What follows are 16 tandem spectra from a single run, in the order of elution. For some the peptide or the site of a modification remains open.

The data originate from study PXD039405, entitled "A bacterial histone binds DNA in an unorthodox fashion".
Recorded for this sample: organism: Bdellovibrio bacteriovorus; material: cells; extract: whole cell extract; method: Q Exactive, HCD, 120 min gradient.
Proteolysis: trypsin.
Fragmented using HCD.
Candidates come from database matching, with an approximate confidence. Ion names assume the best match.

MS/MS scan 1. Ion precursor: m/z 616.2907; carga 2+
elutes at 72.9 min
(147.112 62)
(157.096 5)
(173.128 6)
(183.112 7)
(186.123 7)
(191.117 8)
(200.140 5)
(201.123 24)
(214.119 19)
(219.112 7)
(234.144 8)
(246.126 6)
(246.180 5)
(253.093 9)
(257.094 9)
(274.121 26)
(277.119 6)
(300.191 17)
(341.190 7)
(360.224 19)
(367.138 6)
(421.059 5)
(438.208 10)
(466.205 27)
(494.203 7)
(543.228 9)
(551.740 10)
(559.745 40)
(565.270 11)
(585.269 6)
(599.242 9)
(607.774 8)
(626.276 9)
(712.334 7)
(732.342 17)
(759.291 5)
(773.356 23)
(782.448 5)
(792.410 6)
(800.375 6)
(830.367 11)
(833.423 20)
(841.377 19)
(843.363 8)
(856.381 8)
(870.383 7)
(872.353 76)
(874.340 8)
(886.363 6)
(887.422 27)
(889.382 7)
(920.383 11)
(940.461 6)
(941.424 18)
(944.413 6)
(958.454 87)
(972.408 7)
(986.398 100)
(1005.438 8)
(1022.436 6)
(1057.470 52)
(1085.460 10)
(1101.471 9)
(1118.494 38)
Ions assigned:
147.11 → y1
246.18 → y2
360.22 → y3
887.42 → y7
958.45 → y8
1118.49 → y9
559.75 → y9^2
274.12 → b2
872.35 → b7
986.40 → b8
1085.46 → b9
870.38 → y7-NH3
941.42 → y8-NH3
1101.47 → y9-NH3
246.13 → a2
1057.47 → a9
607.77 → precursor-NH3^2
186.12 → internal NV-CO
214.12 → internal NV
Match: LC[Carbamidomethyl]ANYIDNVK, carrying a sodium ion in place of a proton (+21.982 Da) at an undetermined site, good
Observed mass: 1230.567 Da

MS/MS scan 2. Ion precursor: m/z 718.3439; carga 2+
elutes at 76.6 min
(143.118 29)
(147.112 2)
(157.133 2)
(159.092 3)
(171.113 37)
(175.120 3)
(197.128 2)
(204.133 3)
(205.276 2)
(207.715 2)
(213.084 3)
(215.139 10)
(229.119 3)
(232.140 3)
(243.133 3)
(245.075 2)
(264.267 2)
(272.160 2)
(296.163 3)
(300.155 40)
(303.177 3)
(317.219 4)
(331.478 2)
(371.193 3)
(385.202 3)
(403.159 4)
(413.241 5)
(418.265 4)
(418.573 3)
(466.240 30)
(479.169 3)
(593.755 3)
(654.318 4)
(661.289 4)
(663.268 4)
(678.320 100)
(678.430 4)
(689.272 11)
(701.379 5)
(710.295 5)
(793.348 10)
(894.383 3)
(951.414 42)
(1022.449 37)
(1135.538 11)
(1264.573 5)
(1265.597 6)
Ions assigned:
175.12 → y1
232.14 → y2
303.18 → y3
466.24 → y4
678.32 → y6
793.35 → y7
951.41 → y9
1022.45 → y10
1135.54 → y11
1264.57 → y12
171.11 → b2
300.16 → b3
413.24 → b4
661.29 → y6-NH3
143.12 → a2
272.16 → a3
215.14 → internal EL-CO
229.12 → internal VE
243.13 → internal EL
371.19 → internal ELAG
Match: AVELAGTDPDYAGR isolated at M+1, good
Theoretical neutral mass: 1433.6787 Da; Observed mass: 1434.673 Da (M+1 peak)

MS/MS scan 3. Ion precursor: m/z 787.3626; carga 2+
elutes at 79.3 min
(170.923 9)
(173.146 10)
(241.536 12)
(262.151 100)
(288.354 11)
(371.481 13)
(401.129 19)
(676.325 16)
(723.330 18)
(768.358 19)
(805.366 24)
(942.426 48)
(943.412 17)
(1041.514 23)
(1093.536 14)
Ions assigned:
262.15 → y2
676.33 → y6
805.37 → y7
942.43 → y8
768.36 → b7
401.13 → b4-H2O
Match: EDSSLVHEALDDSR isolated at M+1, good
Theoretical neutral mass: 1571.7063 Da; Observed mass: 1572.711 Da (M+1 peak)

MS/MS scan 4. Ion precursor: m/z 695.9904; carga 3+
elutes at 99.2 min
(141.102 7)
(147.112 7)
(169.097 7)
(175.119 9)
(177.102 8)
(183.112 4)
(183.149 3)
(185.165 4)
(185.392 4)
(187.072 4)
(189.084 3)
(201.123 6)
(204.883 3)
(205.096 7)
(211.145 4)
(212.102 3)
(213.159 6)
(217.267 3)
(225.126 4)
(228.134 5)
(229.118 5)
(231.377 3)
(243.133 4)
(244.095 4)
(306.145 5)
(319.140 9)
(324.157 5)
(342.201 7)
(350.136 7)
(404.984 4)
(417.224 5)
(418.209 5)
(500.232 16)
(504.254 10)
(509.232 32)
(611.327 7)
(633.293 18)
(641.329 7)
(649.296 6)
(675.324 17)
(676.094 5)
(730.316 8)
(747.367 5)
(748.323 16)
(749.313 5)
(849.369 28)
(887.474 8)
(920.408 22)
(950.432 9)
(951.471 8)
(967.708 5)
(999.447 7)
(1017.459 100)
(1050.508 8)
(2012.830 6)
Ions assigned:
175.12 → y1
417.22 → y3
504.25 → y4
633.29 → y5
748.32 → y6
849.37 → y7
920.41 → y8
1017.46 → y9
509.23 → y9^2
205.10 → b2
319.14 → b3
730.32 → y6-H2O
999.45 → y9-H2O
500.23 → y9-H2O^2
649.30 → b6-NH3
177.10 → a2
141.10 → internal PA-CO
169.10 → internal PA
183.11 → internal TV-H2O
187.07 → internal AD
201.12 → internal TV
228.13 → internal NI
350.14 → internal YAD
Match: GFNIYADSTVPATDESQNR isolated at M+1, firm
Theoretical neutral mass: 2083.9447 Da; Observed mass: 2084.949 Da (M+1 peak)

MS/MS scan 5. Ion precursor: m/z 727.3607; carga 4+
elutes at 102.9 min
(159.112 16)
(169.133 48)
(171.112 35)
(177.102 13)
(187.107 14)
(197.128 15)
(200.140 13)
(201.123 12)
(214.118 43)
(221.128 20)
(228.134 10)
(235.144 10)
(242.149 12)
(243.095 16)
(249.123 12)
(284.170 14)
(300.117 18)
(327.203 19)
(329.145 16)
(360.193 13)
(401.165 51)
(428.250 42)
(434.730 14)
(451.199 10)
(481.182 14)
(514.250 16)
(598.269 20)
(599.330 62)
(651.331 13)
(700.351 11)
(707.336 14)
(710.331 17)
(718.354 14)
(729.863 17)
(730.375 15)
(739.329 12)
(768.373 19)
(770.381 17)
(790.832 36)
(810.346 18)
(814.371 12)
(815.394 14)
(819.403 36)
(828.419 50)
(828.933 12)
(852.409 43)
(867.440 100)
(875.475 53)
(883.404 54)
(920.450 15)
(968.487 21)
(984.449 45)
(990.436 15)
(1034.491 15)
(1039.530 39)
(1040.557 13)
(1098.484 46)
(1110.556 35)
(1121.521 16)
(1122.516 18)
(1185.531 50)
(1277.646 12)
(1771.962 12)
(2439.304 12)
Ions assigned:
284.17 → y2
770.38 → y6
867.44 → y7
968.49 → y8
1039.53 → y9
1110.56 → y10
729.86 → y14^2
481.18 → b4
810.35 → b7
1121.52 → b10
1277.65 → y13-H2O
819.40 → y16-NH3^2
990.44 → b9-H2O
177.10 → a2
214.12 → internal AAA
360.19 → internal PVY
1122.52 → b10 iso1
Match: GFM[Oxidation]EVETPTLQPVYGGAAATPFTTHHK isolated at M+3, good
Theoretical neutral mass: 2902.3960 Da; Observed mass: 2905.414 Da (M+3 peak)

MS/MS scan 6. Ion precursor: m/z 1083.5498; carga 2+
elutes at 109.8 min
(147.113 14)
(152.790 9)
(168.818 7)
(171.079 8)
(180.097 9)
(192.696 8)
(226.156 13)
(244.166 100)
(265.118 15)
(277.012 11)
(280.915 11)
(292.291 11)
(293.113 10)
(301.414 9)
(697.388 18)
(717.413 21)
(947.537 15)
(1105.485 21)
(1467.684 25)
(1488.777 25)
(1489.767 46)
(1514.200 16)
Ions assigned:
147.11 → y1
244.17 → y2
697.39 → y7
947.54 → y9
293.11 → b2
226.16 → y2-H2O
265.12 → a2
Match: EYFSN[Deamidated]IDVHIHLPEGAVPK, fair; or EYFSNIDVHIHLPEGAVPK isolated at M+1, speculative
Observed mass: 2165.085 Da

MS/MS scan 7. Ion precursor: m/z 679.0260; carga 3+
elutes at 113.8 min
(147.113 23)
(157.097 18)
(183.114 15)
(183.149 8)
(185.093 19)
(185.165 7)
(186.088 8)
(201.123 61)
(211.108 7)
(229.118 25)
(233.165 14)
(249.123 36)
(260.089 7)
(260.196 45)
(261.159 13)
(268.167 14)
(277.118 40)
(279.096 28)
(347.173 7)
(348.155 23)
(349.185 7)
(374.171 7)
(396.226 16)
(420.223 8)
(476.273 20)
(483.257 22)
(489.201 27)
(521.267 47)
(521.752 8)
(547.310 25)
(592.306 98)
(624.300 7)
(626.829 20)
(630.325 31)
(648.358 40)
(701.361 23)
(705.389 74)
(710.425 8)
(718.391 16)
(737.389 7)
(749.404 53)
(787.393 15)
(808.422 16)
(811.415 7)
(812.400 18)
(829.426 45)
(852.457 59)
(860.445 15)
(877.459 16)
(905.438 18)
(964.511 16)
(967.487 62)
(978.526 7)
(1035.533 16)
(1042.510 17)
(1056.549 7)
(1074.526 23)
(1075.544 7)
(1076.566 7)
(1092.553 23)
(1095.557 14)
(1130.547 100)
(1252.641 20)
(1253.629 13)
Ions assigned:
147.11 → y1
260.20 → y2
476.27 → y4
547.31 → y5
648.36 → y6
749.40 → y7
877.46 → y8
1035.53 → y10
1092.55 → y11
185.09 → b2
483.26 → b5
630.33 → b6
701.36 → b7
829.43 → b8
1056.55 → b11
860.45 → y8-NH3
811.42 → b8-H2O
812.40 → b8-NH3
157.10 → a2
268.17 → internal PLG
347.17 → internal QFA
396.23 → internal PLGQ
Match: SPLGQFAQLGGTQTTATDLK isolated at M+1, firm
Theoretical neutral mass: 2033.0429 Da; Observed mass: 2034.056 Da (M+1 peak)

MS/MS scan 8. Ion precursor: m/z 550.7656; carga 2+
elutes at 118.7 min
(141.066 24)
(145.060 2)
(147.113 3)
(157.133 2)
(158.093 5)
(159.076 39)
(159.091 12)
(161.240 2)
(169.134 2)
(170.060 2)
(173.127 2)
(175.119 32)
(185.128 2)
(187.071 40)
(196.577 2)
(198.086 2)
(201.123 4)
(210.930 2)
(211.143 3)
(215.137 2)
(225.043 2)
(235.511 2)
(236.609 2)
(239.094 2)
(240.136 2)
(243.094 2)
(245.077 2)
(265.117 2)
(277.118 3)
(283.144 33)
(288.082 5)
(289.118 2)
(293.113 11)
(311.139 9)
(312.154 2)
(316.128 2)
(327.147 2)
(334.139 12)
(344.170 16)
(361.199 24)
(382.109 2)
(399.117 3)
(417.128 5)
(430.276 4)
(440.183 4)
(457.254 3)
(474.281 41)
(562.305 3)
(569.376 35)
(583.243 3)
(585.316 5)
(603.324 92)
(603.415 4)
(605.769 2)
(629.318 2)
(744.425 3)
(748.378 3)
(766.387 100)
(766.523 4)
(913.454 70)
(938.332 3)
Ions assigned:
175.12 → y1
361.20 → y2
474.28 → y3
603.32 → y4
766.39 → y5
913.45 → y6
187.07 → b2
334.14 → b3
158.09 → y1-NH3
344.17 → y2-NH3
457.25 → y3-NH3
585.32 → y4-H2O
748.38 → y5-H2O
316.13 → b3-H2O
159.08 → a2
265.12 → internal YE-CO
277.12 → internal EF
283.14 → internal FY-CO
293.11 → internal YE
311.14 → internal FY
440.18 → internal EFY
159.09 → immonium W
Match: GEFYELWR isolated at M+1, firm
Theoretical neutral mass: 1098.5134 Da; Observed mass: 1099.517 Da (M+1 peak)

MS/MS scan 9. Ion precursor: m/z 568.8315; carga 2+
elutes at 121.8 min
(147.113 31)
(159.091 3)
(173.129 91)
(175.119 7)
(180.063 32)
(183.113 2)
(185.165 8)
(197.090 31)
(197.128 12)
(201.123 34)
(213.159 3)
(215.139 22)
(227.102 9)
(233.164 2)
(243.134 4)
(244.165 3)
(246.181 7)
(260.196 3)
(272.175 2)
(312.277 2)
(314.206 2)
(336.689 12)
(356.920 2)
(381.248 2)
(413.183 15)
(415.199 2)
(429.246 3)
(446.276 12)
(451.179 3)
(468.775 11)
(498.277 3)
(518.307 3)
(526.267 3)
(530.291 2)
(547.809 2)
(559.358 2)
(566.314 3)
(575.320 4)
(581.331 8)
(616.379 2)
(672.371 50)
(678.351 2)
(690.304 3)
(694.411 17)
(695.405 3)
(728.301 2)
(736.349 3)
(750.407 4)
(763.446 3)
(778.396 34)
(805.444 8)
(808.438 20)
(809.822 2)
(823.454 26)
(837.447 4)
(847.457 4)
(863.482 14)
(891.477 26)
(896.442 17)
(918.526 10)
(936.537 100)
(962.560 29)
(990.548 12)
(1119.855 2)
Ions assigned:
147.11 → y1
246.18 → y2
581.33 → y5
694.41 → y6
823.45 → y7
936.54 → y8
468.78 → y8^2
518.31 → y9^2
201.12 → b2
314.21 → b3
778.40 → b7
891.48 → b8
990.55 → b9
805.44 → y7-H2O
918.53 → y8-H2O
183.11 → b2-H2O
173.13 → a2
863.48 → a8
962.56 → a9
185.17 → internal VL-CO
213.16 → internal VL
215.14 → internal LE-CO
243.13 → internal LE
Match: TVLEIAELVK and a sodium ion in place of a proton (+21.982 Da), position not fixed by the fragments, good
Observed mass: 1135.648 Da

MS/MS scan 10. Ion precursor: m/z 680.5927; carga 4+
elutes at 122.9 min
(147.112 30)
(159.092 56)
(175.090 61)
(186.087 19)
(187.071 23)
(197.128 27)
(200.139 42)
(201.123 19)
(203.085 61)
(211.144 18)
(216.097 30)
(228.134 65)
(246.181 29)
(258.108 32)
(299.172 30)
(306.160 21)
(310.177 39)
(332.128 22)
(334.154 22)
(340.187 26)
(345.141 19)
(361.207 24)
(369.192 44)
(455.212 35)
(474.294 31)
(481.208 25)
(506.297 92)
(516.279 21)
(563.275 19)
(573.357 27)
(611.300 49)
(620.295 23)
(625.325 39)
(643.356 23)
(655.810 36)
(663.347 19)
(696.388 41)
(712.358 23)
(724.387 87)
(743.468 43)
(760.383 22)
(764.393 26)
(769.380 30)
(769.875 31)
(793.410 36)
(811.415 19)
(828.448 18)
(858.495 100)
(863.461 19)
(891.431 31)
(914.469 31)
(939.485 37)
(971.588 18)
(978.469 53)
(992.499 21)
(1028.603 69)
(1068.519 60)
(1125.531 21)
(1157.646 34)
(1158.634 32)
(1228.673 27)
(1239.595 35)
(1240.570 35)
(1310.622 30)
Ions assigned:
147.11 → y1
310.18 → y2
506.30 → y4
643.36 → y5
891.43 → y7
978.47 → y8
1125.53 → y9
563.28 → y9^2
1239.60 → y10
620.30 → y10^2
1310.62 → y11
655.81 → y11^2
712.36 → y12^2
769.38 → y13^2
197.13 → b2
611.30 → b6
724.39 → b7
811.42 → b8
939.49 → b9
1068.52 → b10
914.47 → y8-CH4SO
760.38 → y13-H2O^2
793.41 → b8-H2O
696.39 → a7
299.17 → internal NLA
340.19 → internal PLE
345.14 → internal SQE
455.21 → internal PLED
769.88 → y13^2 iso1
Match: VPLEDGISQEINLANFSTM[Oxidation]HPVYK isolated at M+1, good
Theoretical neutral mass: 2717.3371 Da; Observed mass: 2718.342 Da (M+1 peak)

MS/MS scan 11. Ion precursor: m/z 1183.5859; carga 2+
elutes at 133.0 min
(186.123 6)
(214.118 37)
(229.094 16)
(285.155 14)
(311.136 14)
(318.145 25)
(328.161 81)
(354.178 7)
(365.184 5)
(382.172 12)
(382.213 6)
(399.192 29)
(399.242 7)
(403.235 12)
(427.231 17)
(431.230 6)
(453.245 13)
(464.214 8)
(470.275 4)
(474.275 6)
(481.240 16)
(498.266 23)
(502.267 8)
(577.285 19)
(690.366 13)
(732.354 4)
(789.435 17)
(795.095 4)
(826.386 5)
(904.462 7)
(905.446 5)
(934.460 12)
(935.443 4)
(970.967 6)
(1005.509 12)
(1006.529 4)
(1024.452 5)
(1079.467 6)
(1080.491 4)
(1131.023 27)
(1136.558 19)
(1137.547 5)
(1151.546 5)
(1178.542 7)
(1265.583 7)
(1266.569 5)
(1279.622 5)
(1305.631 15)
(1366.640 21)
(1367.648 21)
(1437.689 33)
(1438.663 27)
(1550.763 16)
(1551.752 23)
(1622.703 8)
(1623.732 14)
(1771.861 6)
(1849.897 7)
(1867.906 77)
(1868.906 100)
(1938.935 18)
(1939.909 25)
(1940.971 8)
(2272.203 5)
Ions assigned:
577.29 → y5
690.37 → y6
789.44 → y7
904.46 → y8
1005.51 → y9
1136.56 → y10
1265.58 → y11
1366.64 → y12
1437.69 → y13
1550.76 → y14
1867.91 → y17
934.46 → y17^2
1938.94 → y18
214.12 → b2
328.16 → b3
427.23 → b4
498.27 → b5
1849.90 → y17-H2O
311.14 → b3-NH3
481.24 → b5-NH3
1771.86 → b17-NH3
186.12 → a2
470.28 → a5
229.09 → internal NN
285.16 → internal NVA
318.15 → internal PGY
431.23 → internal PGYI
502.27 → internal PGYIA
1367.65 → y12 iso1
1868.91 → y17 iso1
Match: VNNVAPGYIATEMTDVLSEDVK isolated at M+1, firm
Theoretical neutral mass: 2364.1519 Da; Observed mass: 2365.157 Da (M+1 peak)

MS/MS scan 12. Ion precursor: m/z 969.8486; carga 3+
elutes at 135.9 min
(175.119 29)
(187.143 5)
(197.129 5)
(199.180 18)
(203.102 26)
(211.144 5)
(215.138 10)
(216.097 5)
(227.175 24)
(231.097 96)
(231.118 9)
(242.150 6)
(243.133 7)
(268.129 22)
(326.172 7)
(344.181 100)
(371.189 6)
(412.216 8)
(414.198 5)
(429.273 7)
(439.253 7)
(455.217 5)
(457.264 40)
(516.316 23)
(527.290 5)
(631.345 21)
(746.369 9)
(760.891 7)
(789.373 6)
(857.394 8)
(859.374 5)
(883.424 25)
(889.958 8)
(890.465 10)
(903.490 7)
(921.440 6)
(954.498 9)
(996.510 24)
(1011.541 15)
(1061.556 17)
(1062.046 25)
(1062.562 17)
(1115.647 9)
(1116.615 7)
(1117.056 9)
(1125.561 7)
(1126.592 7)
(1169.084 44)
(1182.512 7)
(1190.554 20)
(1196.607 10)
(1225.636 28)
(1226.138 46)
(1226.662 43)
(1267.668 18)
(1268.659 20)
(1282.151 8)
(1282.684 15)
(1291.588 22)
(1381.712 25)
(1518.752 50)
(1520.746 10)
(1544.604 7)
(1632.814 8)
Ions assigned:
175.12 → y1
516.32 → y4
631.35 → y5
746.37 → y6
883.42 → y7
996.51 → y8
1196.61 → y10
1267.67 → y11
1381.71 → y12
1518.75 → y13
889.96 → y15^2
954.50 → y16^2
1061.56 → y18^2
1125.56 → y19^2
1169.08 → y20^2
1225.64 → y21^2
231.10 → b2
344.18 → b3
457.26 → b4
1117.06 → y19-NH3^2
326.17 → b3-H2O
439.25 → b4-H2O
890.47 → b16-H2O^2
203.10 → a2
429.27 → a4
187.14 → internal TI-CO
197.13 → internal TI-H2O
199.18 → internal LL-CO
215.14 → internal TI
216.10 → internal SQ
227.18 → internal LL
243.13 → internal EL
1226.14 → y21^2 iso1
Match: TELLLSQTIEFIHNASLLHDDLIDR isolated at M+1, firm
Theoretical neutral mass: 2905.5185 Da; Observed mass: 2906.524 Da (M+1 peak)

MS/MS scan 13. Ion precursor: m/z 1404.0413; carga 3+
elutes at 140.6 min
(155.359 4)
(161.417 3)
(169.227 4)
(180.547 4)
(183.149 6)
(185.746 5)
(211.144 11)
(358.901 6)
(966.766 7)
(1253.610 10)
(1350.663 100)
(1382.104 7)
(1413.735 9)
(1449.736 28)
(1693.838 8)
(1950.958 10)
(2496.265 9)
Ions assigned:
1253.61 → y11
1350.66 → y12
1449.74 → y13
2496.27 → y22
211.14 → b2
183.15 → a2
Match: LPVPLMNVLNGGAHANN[Deamidated]GLDIQEFMIVPTVNNSYAESLR isolated at M+1, speculative; or LPVPLMNVLN[Deamidated]GGAHANNGLDIQEFMIVPTVNNSYAESLR isolated at M+1, speculative; or LPVPLMN[Deamidated]VLNGGAHANNGLDIQEFMIVPTVNNSYAESLR isolated at M+1, speculative
Observed mass: 4209.102 Da (M+1 peak)

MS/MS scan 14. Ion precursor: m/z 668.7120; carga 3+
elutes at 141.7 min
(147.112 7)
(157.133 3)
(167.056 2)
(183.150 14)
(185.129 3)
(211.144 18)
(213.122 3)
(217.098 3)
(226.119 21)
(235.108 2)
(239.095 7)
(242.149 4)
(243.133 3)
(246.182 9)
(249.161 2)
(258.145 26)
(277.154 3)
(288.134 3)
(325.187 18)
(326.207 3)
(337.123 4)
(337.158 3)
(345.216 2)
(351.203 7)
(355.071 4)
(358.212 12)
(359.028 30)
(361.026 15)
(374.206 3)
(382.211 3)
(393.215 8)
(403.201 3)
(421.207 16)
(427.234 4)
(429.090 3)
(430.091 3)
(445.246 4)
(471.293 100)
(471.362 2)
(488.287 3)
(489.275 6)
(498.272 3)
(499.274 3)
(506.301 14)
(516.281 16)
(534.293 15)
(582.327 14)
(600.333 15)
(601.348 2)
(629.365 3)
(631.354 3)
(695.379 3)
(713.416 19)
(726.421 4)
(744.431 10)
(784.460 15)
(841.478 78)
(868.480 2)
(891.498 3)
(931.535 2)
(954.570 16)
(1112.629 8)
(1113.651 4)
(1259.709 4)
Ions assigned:
147.11 → y1
246.18 → y2
471.29 → y4
600.33 → y5
713.42 → y6
784.46 → y7
841.48 → y8
954.57 → y9
1112.63 → y11
1259.71 → y12
258.15 → b3
421.21 → b4
534.29 → b5
631.35 → b6
744.43 → b7
891.50 → b8
582.33 → y5-H2O
403.20 → b4-H2O
516.28 → b5-H2O
726.42 → b7-H2O
393.22 → a4
506.30 → a5
157.13 → internal AI-CO
183.15 → internal LP-CO
185.13 → internal AI
211.14 → internal LP
217.10 → internal FS-H2O
226.12 → internal PQ
235.11 → internal FS
242.15 → internal AIG
243.13 → internal LE
249.16 → internal LY-CO
277.15 → internal LY
325.19 → internal PQV
358.21 → internal PLF
374.21 → internal YLP
445.25 → internal PLFS
629.37 → internal PLFSAI
Match: SGLYLPLFSAIGALEPQVK isolated at M+1, firm
Theoretical neutral mass: 2002.1139 Da; Observed mass: 2003.114 Da (M+1 peak)

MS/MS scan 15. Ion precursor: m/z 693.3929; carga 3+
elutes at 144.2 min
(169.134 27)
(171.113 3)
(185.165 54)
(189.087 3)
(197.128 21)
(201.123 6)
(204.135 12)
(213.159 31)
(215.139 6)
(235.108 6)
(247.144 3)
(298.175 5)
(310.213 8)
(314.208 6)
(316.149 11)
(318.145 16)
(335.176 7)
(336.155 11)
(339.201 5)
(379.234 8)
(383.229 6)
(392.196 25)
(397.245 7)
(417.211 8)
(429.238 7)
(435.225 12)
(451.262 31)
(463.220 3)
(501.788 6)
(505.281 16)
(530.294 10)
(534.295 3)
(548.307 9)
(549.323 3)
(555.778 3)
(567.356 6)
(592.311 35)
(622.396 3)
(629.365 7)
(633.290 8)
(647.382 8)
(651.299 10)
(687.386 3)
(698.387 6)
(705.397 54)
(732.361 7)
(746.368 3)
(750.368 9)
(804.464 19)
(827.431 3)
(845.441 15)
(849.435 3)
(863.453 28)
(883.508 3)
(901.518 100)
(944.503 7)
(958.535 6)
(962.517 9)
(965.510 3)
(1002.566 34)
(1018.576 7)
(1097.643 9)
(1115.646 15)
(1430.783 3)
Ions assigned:
204.14 → y2
335.18 → y3
392.20 → y4
505.28 → y5
592.31 → y6
705.40 → y7
804.46 → y8
901.52 → y9
451.26 → y9^2
1002.57 → y10
501.79 → y10^2
1115.65 → y11
1430.78 → y14
213.16 → b2
314.21 → b3
548.31 → b5
647.38 → b6
863.45 → b8
962.52 → b9
318.15 → y3-NH3
883.51 → y9-H2O
1097.64 → y11-H2O
549.32 → y11-H2O^2
383.23 → b4-H2O
530.29 → b5-H2O
629.37 → b6-H2O
845.44 → b8-H2O
944.50 → b9-H2O
185.17 → a2
687.39 → precursor-NH3^3
169.13 → internal PV-CO
171.11 → internal LG
189.09 → internal TS
197.13 → internal PV
201.12 → internal VT
215.14 → internal LT
235.11 → internal SF
247.14 → internal FV
298.18 → internal TPV
310.21 → internal PVL
316.15 → internal VTD
336.16 → internal TSF
397.25 → internal PVLS
435.23 → internal VTSF
463.22 → internal FVTD
Match: IVTSFVTDVLTPVLSLGMGK isolated at M+1, firm
Theoretical neutral mass: 2076.1541 Da; Observed mass: 2077.157 Da (M+1 peak)

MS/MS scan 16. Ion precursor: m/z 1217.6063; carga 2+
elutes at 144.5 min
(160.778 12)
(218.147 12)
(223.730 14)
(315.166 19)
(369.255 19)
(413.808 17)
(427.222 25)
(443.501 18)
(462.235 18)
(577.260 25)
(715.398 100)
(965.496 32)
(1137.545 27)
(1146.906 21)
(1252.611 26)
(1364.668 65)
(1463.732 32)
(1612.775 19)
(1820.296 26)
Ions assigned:
218.15 → y2
715.40 → y7
965.50 → y9
1137.55 → y11
1364.67 → y13
1463.73 → y14
315.17 → internal SNL
462.24 → internal FSNL
Match: VDFSNLFFVLNGDSYPTLDAAK isolated at M+1, good
Theoretical neutral mass: 2432.1900 Da; Observed mass: 2433.198 Da (M+1 peak)